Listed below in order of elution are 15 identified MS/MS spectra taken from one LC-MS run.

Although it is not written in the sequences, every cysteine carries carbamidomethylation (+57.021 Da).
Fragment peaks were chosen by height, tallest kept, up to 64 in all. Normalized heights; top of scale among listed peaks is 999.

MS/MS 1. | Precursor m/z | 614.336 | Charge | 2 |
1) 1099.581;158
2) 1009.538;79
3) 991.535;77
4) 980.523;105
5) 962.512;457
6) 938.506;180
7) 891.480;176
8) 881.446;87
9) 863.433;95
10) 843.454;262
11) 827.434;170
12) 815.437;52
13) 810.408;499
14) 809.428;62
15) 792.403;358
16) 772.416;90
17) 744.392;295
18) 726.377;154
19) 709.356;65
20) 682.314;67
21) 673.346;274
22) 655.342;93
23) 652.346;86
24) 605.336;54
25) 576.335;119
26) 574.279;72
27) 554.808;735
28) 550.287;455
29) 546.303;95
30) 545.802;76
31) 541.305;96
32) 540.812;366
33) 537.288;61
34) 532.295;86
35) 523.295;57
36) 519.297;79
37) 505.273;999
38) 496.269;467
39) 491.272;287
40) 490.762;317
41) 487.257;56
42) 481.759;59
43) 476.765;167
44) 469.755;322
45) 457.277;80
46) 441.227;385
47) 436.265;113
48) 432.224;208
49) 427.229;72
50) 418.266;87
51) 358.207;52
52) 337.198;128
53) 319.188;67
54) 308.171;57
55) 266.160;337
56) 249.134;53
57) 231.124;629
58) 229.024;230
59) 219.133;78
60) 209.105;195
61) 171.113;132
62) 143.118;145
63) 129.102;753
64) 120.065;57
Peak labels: y1+ +T 120.07, y2+ +V 219.13, y4+ +KA 418.27, y6+ +GT 576.34, y8+ +SE 792.40, y9+ +V 891.48, y10+ +A 962.51, y10++ 481.76, y11+ +H 1099.58, y11++ 550.29, b2+ +KH 266.16, b3+ +A 337.20, b4+ +V 436.27, b5+ +S 523.30, b6+ +E 652.35, b7+ +G 709.36, b8+ +T 810.41, b9+ +K 938.51, b9++ 469.76, b10+ +A 1009.54, b10++ 505.27, b11++ +V 554.81, b2-NH3+ 249.13, b3-H2O+ 319.19, b10-H2O+ 991.54, b10-H2O++ 496.27, b11-H2O++ 545.80, p-H2O++ 605.34, internal-AV-CO 143.12, internal-AV 171.11, internal-HA 209.11, internal-HAV 308.17, internal-GTKA 358.21, b11-H2O++ iso1 546.30
Interpretation: KHAVSEGTKAVT, 99%
Modified residues: none
Formula: C52H90N16O18
Calculated mass: 1226.6619 Da
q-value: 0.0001

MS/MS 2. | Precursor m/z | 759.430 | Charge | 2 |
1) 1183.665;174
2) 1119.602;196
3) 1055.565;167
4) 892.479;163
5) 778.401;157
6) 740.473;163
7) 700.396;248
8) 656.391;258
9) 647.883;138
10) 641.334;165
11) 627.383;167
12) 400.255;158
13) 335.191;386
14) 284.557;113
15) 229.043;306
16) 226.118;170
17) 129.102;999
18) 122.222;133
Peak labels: y3+ +KST 335.19, y7+ 778.40, b4+ 400.26, b6+ +NL 627.38, b7+ +L 740.47, b10+ +GEE 1055.57, b11+ +K 1183.67, b12++ +K 656.39, b12-NH3++ 647.88
Interpretation: KATVNLLGEEKKST, 90%
Modified residues: none
Formula: C65H116N18O23
Calculated mass: 1516.8461 Da
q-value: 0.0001
Protein: Receptor expression-enhancing protein 5 (REEP5, Q00765)
Taxon: Homo sapiens

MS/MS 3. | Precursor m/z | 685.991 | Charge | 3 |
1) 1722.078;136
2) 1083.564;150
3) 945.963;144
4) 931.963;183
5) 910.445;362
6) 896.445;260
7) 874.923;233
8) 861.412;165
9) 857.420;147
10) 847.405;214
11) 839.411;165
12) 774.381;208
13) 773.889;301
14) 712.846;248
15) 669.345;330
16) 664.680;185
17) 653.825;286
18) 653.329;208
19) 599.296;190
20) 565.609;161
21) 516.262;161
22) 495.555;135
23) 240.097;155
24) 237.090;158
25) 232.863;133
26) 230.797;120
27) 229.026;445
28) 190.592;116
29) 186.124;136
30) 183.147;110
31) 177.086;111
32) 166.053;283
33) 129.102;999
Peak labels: y1+ +M(ox) 166.05, y2+ +A 237.09, b13++ 773.89, b14++ +M 839.41, b15++ +A 874.92, b16++ +A 910.45, b17++ +A 945.96
Interpretation: KARLAEQAERYDDMAAAM(ox), 90%
Modified residues: oxidation on M18
Formula: C84H138N26O30S2
Calculated mass: 2054.9514 Da
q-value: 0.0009
Protein: 14-3-3 protein gamma (YWHAG, P61981)
Taxon: Homo sapiens

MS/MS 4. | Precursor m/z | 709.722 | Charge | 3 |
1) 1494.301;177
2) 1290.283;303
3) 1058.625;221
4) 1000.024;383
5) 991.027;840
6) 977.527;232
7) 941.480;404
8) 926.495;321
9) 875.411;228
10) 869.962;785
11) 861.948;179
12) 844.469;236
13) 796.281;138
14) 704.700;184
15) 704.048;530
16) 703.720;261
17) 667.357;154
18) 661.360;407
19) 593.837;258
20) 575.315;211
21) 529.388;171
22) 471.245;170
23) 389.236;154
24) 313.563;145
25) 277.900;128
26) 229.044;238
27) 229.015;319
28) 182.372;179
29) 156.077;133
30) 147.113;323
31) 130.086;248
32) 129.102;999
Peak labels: y1+ +K 147.11, y3+ +LE 389.24, y9+ 1058.63, y11++ +GA 593.84, y18++ 1000.02, b8+ 941.48, b8++ 471.25, b16++ 869.96, b17++ +L 926.50, b18++ +E 991.03, y1-H2O+ 129.10, y1-NH3+ 130.09, p-H2O+++ 703.72, p-NH3+++ 704.05
Interpretation: KAQQRDVDGATLARLDLEK, 90%
Modified residues: none
Formula: C89H155N29O31
Calculated mass: 2126.1444 Da
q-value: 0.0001
Protein: Alpha-internexin (INA, Q16352)
Taxon: Homo sapiens

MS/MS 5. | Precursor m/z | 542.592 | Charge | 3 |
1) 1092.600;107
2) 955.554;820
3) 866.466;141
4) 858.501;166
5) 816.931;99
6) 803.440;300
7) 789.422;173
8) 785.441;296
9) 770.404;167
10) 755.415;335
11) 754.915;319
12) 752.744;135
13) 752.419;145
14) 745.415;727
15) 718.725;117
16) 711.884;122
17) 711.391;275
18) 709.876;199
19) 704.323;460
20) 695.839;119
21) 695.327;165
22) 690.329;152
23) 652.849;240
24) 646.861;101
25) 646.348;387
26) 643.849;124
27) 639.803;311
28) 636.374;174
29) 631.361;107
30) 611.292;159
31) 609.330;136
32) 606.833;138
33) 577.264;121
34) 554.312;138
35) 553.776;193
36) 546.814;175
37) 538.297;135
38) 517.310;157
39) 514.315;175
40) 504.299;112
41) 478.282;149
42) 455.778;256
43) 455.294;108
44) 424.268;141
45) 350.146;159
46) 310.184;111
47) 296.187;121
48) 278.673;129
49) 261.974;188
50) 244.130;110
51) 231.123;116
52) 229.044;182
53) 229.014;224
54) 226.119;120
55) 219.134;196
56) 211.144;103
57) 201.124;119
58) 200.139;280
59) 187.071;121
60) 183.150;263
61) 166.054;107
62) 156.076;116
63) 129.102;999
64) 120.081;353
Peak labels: y2+ +LS 219.13, b6+ 789.42, b9++ +TTD 553.78, b10++ +D 611.29, b11++ +G 639.80, b12++ +E 704.32, y2-H2O+ 201.12, F immonium 120.08
Interpretation: KRFLEDTTDDGELS, 90%
Modified residues: none
Formula: C68H108N18O28
Calculated mass: 1624.7580 Da
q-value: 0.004
Protein: Septin-4 (SEPTIN4, O43236)
Taxon: Homo sapiens
Probably mixed in: KKHLEINPDHPIVETLRQ, charge 4, m/z 542.55; its peaks: y4+ 517.31, y5+ 646.35, y7+ 858.50, y8+ 955.55

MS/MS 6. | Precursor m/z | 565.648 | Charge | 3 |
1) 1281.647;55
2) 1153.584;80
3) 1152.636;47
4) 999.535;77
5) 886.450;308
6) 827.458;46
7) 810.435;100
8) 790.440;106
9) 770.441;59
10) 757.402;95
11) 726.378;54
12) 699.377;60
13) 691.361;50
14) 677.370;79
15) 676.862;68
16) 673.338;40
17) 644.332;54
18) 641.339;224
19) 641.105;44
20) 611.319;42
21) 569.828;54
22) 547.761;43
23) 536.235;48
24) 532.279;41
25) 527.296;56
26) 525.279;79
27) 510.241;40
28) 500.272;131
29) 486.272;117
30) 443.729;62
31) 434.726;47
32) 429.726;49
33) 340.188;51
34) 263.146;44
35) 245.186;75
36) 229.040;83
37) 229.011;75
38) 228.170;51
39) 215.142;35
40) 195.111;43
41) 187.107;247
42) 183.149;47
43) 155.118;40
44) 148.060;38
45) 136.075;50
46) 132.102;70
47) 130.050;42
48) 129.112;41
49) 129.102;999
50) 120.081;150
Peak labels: y2+ +AP 187.11, y10++ 527.30, b2+ +KV 228.17, b7+ 770.44, b8+ +G 827.46, b12+ 1281.65, b12++ 641.34, b15++ +VKA 790.44, b3-NH3+ 340.19, b8-NH3+ 810.44
Interpretation: KVEGDLKGPEIDVKAP, 85% or KVEGDLKGPEIDIKGP, 5%
Modified residues: none
Formula: C75H127N19O25
Calculated mass: 1693.9251 Da
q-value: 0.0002
Protein: Neuroblast differentiation-associated protein AHNAK (AHNAK, Q09666)
Taxon: Homo sapiens

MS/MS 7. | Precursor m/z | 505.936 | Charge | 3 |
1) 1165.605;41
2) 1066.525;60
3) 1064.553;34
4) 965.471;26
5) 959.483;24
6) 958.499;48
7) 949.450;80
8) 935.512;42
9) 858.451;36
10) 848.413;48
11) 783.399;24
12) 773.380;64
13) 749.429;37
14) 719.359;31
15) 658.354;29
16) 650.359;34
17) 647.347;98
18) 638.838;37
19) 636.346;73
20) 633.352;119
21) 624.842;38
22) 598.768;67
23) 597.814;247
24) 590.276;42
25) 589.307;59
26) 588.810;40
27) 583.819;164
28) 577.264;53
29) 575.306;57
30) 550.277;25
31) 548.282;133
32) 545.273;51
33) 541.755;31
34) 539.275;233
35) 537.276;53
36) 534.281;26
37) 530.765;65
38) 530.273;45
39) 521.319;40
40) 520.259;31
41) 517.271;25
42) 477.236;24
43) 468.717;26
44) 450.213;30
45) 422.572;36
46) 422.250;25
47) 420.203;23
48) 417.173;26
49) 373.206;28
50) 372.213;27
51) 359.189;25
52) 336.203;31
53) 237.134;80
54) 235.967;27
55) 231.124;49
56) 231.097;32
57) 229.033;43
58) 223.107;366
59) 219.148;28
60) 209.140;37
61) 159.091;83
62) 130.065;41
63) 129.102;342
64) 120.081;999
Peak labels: y2+ +FG 223.11, y7++ 372.21, y8+ +D 858.45, b3+ +KTE 359.19, b4+ +W 545.27, b5+ +L 658.35, b6+ +D 773.38, b8+ +GK 958.50, b9++ +H 548.28, b10++ +V 597.81, b11++ +V 647.35, b9-H2O++ 539.28, b10-H2O++ 588.81, b10-NH3++ 589.31, b11-NH3++ 638.84, internal-HV-CO 209.14, internal-TE 231.10, internal-HV 237.13, internal-HVV 336.20, internal-TEW 417.17, internal-GKHV 422.25, F immonium 120.08, W immonium 159.09
Interpretation: KTEWLDGKHVVFG, 99%
Modified residues: none
Formula: C71H106N18O19
Calculated mass: 1514.7882 Da
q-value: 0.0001
Protein: Peptidyl-prolyl cis-trans isomerase A (PPIA, P62937)
Taxon: Homo sapiens

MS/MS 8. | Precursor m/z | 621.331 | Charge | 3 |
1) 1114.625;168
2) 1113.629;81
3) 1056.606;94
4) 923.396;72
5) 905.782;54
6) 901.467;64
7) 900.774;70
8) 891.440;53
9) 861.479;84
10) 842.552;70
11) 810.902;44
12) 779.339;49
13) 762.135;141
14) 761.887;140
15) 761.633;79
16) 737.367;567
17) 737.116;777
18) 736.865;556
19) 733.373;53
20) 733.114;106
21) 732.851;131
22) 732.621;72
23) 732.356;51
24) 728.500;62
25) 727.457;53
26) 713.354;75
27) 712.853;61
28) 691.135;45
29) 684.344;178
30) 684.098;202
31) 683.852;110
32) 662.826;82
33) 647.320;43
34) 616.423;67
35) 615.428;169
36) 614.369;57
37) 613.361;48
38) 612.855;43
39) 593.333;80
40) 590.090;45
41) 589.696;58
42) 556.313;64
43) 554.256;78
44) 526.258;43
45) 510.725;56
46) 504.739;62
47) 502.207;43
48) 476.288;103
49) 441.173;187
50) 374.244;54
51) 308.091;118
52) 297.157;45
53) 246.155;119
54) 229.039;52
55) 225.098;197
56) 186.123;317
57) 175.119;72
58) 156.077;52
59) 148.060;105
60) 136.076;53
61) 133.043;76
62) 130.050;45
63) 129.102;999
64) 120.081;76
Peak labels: y1+ +E 148.06, y2+ +C 308.09, y7+ 779.34, y9+ +GS 923.40, y10++ +P 510.73, y16++ 810.90, b5+ 615.43, b6+ +I 728.50, b8+ +GG 842.55, y1-H2O+ 130.05, y10-NH3++ 502.21, F immonium 120.08, C(cam) immonium 133.04
Interpretation: KIIFIIGGPGSGKGTQCE, 90%
Modified residues: only the fixed ones
Formula: C82H136N22O25S
Calculated mass: 1860.9768 Da
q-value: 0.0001
Protein: Adenylate kinase isoenzyme 5 (AK5, Q9Y6K8)
Taxon: Homo sapiens

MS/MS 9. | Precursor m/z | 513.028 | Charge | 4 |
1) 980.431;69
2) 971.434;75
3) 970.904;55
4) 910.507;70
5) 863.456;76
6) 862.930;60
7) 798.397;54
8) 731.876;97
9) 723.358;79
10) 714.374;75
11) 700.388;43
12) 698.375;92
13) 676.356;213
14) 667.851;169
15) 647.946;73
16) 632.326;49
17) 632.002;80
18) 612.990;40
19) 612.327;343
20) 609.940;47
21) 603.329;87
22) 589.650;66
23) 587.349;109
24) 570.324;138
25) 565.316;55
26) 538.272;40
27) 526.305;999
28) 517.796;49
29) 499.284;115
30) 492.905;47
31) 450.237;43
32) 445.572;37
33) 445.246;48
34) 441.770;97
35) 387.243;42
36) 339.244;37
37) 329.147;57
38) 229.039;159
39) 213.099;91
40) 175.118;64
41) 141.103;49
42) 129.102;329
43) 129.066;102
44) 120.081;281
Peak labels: y1+ +R 175.12, y8++ 526.31, y10++ +GD 612.33, y11++ +Q 676.36, b5+ 499.28, b6+ +A 570.32, b7+ +Q 698.38, y8-NH3++ 517.80, y10-H2O++ 603.33, y11-NH3++ 667.85, y12-NH3++ 731.88, internal-GA 129.07, F immonium 120.08
Interpretation: KIAEGAQQGDPLSRYIFR, 90%
Modified residues: none
Formula: C91H145N27O27
Calculated mass: 2048.0803 Da
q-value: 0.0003
Protein: N-acetyl-D-glucosamine kinase (NAGK, Q9UJ70)
Taxon: Homo sapiens

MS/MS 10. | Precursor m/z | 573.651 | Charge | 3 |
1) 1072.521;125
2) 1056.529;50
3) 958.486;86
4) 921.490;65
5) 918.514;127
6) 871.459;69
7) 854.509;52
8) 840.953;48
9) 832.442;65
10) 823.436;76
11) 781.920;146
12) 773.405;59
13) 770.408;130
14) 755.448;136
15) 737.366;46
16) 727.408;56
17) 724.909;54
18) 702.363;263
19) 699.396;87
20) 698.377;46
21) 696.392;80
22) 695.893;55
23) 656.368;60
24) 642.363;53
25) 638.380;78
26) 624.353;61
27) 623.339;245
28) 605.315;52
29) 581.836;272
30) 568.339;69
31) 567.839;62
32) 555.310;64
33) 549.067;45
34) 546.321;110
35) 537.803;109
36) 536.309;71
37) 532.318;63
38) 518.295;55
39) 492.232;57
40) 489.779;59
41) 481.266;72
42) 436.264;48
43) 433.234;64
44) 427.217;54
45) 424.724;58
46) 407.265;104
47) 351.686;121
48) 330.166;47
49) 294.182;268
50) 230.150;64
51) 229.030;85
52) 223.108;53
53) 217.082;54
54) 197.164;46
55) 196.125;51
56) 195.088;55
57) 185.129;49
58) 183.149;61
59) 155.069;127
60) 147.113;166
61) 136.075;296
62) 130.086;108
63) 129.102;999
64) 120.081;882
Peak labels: y4+ 492.23, y5+ +L 605.32, y6+ +P 702.36, y6++ 351.69, b6+ 642.36, b7+ +I 755.45, b8+ +Y 918.51, b6-H2O+ 624.35, b8-CH4SO+ 854.51, b12-NH3++ 656.37, Y immonium 136.08
Interpretation: KPLM(ox)GVIYVPLTDKE, 90%
Modified residues: oxidation on M4
Formula: C79H131N17O23S
Calculated mass: 1717.9324 Da
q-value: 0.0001
Protein: Protein-L-isoaspartate(D-aspartate) O-methyltransferase (PCMT1, P22061)
Taxon: Homo sapiens
Probably mixed in: KLGHASDRIIALDGDTKNSTFSEIFK, charge 5, m/z 573.50; its peaks: y1+ 147.11, y2+ 294.18, y3+ 407.27, b4+ 436.26, y4+ 536.31, y5+ 623.34, y6+ 770.41, y7+ 871.46, y8+ 958.49

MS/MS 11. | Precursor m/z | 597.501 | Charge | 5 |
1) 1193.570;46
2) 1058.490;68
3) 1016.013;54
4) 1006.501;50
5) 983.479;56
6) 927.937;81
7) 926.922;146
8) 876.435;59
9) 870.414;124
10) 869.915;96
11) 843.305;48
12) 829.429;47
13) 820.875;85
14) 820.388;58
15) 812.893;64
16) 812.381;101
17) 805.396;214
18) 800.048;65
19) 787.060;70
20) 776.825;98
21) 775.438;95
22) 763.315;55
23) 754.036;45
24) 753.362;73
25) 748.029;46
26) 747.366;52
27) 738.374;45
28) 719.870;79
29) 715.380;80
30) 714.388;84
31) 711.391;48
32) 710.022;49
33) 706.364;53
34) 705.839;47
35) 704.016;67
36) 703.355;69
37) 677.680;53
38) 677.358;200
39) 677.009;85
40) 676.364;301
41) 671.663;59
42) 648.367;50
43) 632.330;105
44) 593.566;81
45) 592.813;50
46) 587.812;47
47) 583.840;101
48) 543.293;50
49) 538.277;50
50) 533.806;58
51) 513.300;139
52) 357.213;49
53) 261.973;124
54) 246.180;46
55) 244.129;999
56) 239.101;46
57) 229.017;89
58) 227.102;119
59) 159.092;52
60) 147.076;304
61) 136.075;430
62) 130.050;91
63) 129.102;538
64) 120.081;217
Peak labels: y1+ +Q 147.08, y2+ +P 244.13, y3+ +L 357.21, b5+ 513.30, b6+ +Y 676.36, b7+ +V 775.44, b10++ +NDA 538.28, b21+++ 753.36, b23+++ +VG 805.40, b25+++ +VN 876.44, y1-NH3+ 130.05, y2-NH3+ 227.10, a6+ 648.37, F immonium 120.08, Y immonium 136.08
Interpretation: KLGDVYVNDAFGTAHRAHSSMVGVNLPQ, 90%
Modified residues: none
Formula: C130H203N39O40S
Calculated mass: 2982.4770 Da
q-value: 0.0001
Protein: Phosphoglycerate kinase 1 (PGK1, P00558)
Taxon: Homo sapiens

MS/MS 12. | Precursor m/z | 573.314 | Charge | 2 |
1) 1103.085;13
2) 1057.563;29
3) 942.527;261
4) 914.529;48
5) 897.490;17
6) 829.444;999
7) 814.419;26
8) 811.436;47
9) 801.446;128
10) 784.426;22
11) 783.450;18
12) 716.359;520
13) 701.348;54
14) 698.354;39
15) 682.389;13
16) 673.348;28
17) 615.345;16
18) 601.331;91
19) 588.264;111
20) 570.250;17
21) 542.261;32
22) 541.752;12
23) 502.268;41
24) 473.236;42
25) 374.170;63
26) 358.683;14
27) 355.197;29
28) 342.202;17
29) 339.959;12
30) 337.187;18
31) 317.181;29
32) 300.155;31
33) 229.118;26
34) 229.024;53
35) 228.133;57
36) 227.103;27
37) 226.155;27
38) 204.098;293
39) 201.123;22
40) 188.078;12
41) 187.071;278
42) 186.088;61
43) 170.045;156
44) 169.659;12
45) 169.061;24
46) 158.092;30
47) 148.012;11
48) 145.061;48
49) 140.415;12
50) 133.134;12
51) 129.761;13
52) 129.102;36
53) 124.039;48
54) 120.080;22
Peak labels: y2+ +NA 204.10, y3+ +I 317.18, b2+ +KP 226.16, b3+ +E 355.20, b4+ +F 502.27, b5+ +V 601.33, b6+ +D 716.36, b6++ 358.68, b7+ +I 829.44, b8+ +I 942.53, y2-H2O+ 186.09, y2-NH3+ 187.07, y3-NH3+ 300.16, b3-H2O+ 337.19, b6-H2O+ 698.35, b7-H2O+ 811.44, a7+ 801.45, a8+ 914.53, internal-DI-CO 201.12, internal-PE 227.10, internal-IN 228.13, internal-DI 229.12, internal-DII 342.20, internal-PEF 374.17, internal-PEFV 473.24, internal-PEFVD 588.26, internal-PEFVDI 701.35, F immonium 120.08
Interpretation: KPEFVDIINA, 99%
Modified residues: none
Formula: C53H84N12O16
Calculated mass: 1144.6128 Da
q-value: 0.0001
Protein: Triosephosphate isomerase (TPI1, P60174)
Taxon: Homo sapiens

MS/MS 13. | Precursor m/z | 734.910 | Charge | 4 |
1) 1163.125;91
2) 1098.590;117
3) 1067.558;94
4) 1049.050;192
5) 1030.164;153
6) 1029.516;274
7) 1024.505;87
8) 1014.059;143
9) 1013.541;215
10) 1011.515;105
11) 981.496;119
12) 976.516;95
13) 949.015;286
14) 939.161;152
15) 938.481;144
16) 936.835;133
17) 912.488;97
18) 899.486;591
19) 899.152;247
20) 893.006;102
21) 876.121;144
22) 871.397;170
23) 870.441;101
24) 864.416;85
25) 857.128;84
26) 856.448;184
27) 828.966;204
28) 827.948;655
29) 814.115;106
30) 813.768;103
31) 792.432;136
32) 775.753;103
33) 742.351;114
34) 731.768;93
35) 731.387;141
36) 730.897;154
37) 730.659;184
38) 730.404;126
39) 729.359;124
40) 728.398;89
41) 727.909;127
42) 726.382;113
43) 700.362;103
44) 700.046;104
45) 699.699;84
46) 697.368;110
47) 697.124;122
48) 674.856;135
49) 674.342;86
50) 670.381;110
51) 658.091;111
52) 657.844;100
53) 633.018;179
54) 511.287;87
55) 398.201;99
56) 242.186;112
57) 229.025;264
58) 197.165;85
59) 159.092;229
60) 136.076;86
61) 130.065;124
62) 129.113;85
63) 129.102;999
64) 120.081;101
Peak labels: y12++ 727.91, y13++ +E 792.43, y14++ +A 827.95, y17++ +GGK 949.02, y17+++ 633.02, y18++ +E 1013.54, y19++ +A 1049.05, y19+++ 699.70, y20++ +V 1098.59, y21++ +E 1163.13, y21+++ 775.75, y23+++ +EL 856.45, y24+++ +K 899.15, y25+++ +L 936.84, b2+ +KL 242.19, y6-H2O+ 726.38, p-H2O++++ 730.40, p-NH3++++ 730.66, R immonium 129.11, y24+++ iso1 899.49
Interpretation: KLKELEVAEGGKAELERLQAEAQQLR, 90%
Modified residues: none
Formula: C126H218N38O42
Calculated mass: 2935.6091 Da
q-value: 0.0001
Protein: Hsp90 co-chaperone Cdc37 (CDC37, Q16543)
Taxon: Homo sapiens
Probably mixed in: KLQNQRGGRIFLQDIKKPDCDDWESGLNAM(ox)ECALHLE, charge 6, m/z 734.36; its peaks: y3+ 398.20, y4+ 511.29, y6+ 742.35, y7+ 871.40

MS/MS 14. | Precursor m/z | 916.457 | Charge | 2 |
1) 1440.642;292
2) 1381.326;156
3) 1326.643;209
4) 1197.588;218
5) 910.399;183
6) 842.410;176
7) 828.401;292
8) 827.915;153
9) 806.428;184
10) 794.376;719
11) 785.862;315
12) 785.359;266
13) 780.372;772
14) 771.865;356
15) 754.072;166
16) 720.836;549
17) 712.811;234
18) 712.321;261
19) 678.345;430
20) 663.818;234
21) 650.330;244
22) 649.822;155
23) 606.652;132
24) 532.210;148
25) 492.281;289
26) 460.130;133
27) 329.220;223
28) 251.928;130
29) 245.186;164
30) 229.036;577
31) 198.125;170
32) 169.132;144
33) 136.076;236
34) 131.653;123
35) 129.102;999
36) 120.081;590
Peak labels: y2+ +IL 245.19, b3+ +KSI 329.22, b4+ +Y 492.28, b6+ +GE 678.35, b7+ +K 806.43, b10+ +FED 1197.59, b11+ +E 1326.64, b11++ 663.82, b12+ +N 1440.64, b12++ 720.84, b13++ +F 794.38, b2-H2O+ 198.13, b12-NH3++ 712.32, b13-H2O++ 785.36, b13-NH3++ 785.86, b14-NH3++ 842.41, F immonium 120.08, Y immonium 136.08
Interpretation: KSIYGEKFEDENFIL, 99%
Modified residues: none
Formula: C85H126N18O27
Calculated mass: 1830.9040 Da
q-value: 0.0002
Protein: Peptidyl-prolyl cis-trans isomerase A (PPIA, P62937)
Taxon: Homo sapiens

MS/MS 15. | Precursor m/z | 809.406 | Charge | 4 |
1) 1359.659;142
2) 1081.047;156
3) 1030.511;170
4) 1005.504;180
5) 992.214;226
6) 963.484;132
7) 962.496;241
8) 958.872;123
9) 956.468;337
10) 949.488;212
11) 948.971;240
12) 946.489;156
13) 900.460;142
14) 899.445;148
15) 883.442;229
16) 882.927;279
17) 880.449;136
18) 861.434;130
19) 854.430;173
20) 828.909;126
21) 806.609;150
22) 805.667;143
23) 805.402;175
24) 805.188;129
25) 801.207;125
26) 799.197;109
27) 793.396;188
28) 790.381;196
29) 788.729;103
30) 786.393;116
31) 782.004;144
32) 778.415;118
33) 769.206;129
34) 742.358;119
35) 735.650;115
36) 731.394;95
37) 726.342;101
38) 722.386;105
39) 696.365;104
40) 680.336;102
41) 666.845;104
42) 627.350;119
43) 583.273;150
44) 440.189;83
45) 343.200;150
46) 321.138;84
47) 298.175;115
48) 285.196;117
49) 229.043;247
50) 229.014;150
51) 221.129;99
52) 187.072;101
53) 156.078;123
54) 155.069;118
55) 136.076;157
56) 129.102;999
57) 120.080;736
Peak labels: y3+ +PNI 343.20, y13++ 680.34, y15++ +GY 790.38, y16++ +Q 854.43, y17++ +G 882.93, y18++ +F 956.47, b6+ 627.35, b8+ +SF 861.43, b9+ +T 962.50, b2-H2O++ 120.08, b7-H2O+ 696.37, Y immonium 136.08
Interpretation: KQIDAASFTLTFFGQGYSQGTGTDKNKPNI, 90%
Modified residues: none
Formula: C144H220N38O47
Calculated mass: 3233.5993 Da
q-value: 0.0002
Protein: Saccharopine dehydrogenase-like oxidoreductase (SCCPDH, Q8NBX0)
Taxon: Homo sapiens

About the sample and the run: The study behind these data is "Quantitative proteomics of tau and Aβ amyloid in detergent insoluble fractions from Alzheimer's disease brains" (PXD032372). Organism: Homo sapiens. Experimental condition: material: frontal cortex; clinical group: Alzheimer's disease. Protease for the digest: Lys-N. MS instrument: Orbitrap Eclipse | fragmentation: HCD.